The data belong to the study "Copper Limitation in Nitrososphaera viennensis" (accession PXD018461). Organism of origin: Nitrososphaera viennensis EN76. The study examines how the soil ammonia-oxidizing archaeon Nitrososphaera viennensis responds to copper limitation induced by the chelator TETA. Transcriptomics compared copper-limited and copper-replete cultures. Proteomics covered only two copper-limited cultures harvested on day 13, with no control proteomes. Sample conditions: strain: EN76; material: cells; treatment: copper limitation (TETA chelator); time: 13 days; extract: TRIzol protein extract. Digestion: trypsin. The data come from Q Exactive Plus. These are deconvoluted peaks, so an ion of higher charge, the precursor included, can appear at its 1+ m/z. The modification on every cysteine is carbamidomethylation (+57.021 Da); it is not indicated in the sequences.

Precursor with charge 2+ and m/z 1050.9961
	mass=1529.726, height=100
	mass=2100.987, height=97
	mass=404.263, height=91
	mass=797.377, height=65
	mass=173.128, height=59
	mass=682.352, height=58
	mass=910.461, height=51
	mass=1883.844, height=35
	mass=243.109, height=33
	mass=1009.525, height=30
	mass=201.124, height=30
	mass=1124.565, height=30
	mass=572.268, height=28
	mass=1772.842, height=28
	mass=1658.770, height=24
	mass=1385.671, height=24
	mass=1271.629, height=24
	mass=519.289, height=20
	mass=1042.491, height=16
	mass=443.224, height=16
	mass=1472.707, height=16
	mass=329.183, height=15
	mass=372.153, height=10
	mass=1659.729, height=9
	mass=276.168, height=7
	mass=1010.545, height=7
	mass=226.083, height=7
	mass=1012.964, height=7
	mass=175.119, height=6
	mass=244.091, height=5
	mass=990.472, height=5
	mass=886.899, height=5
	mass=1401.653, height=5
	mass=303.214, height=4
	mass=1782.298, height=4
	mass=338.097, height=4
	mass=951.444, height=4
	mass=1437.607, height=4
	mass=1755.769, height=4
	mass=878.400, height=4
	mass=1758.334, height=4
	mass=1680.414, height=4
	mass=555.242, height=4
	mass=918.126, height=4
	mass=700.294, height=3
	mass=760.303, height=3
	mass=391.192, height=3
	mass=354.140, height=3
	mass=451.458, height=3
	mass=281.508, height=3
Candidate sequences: {"SIQNEGSNFDVIDYDTRK": 0.99}
Calculated mass: 2099.9760 Da
Intensity explained: 88%
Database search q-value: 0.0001
Source protein: Putative CRISPR-associated protein Cas8a1 (cas8a1, A0A060HUV4)
Precursor neutral mass: 2099.978 Da
Order not shown by the fragments: S1-I2, R17-K18
Ion assignments: {"a2": 173.128, "b2": 201.124, "int NE-H2O": 226.083, "int QN": 243.109, "int NE": 244.091, "y2": 303.214, "b3": 329.183, "int QNE-H2O": 354.140, "int QNE": 372.153, "y3": 404.263, "b4": 443.224, "y4": 519.289, "b5-NH3": 555.242, "b5": 572.268, "y5": 682.352, "y6": 797.377, "y15-NH3++": 878.400, "y15++": 886.899, "y7": 910.461, "y8": 1009.525, "p-NH3++": 1042.491, "y9": 1124.565, "y10": 1271.629, "y11": 1385.671, "y12": 1472.707, "y13": 1529.726, "y14": 1658.770, "y15-NH3": 1755.769, "y16-NH3": 1883.844, "p": 2100.987}